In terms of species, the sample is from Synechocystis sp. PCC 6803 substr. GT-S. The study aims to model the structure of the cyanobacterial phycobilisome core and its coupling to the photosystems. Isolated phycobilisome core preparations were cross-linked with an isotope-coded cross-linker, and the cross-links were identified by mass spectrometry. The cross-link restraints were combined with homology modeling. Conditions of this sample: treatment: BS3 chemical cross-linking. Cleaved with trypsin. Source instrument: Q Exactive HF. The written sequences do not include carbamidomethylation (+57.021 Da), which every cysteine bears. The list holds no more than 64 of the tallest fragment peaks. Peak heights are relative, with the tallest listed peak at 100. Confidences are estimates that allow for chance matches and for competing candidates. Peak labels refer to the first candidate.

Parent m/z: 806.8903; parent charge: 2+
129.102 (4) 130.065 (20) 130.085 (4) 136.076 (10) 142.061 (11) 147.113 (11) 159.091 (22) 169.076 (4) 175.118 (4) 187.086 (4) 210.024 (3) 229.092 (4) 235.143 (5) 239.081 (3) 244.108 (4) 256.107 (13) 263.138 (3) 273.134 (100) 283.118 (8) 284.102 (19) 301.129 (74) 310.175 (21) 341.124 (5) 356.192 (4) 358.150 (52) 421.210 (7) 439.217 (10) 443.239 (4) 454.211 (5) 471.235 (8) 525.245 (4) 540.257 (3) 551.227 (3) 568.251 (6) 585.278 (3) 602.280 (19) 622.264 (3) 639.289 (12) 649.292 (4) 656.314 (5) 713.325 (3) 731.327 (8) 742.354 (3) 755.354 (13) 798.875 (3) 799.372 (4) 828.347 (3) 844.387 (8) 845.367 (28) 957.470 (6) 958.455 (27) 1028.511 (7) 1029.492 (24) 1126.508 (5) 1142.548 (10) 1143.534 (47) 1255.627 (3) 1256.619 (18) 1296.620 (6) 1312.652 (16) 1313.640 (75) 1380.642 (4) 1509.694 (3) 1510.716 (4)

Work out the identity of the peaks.
147.113  y1
310.175  y2
439.217  y3
602.280  y4
844.387  y6
957.470  y7
1028.511  y8
1142.548  y9
1255.627  y10
1312.652  y11
301.129  b2
358.150  b3
471.235  b4
585.278  b5
656.314  b6
129.102  y1-H2O
130.085  y1-NH3
421.210  y3-H2O
283.118  b2-H2O
284.102  b2-NH3
341.124  b3-NH3
454.211  b4-NH3
568.251  b5-NH3
639.289  b6-NH3
273.134  a2
443.239  a4
244.108  int. WG
356.192  int. LNQ
136.076  imm Y
159.091  imm W

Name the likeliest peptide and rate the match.
1. NWGLNALNQYEYK: 0.99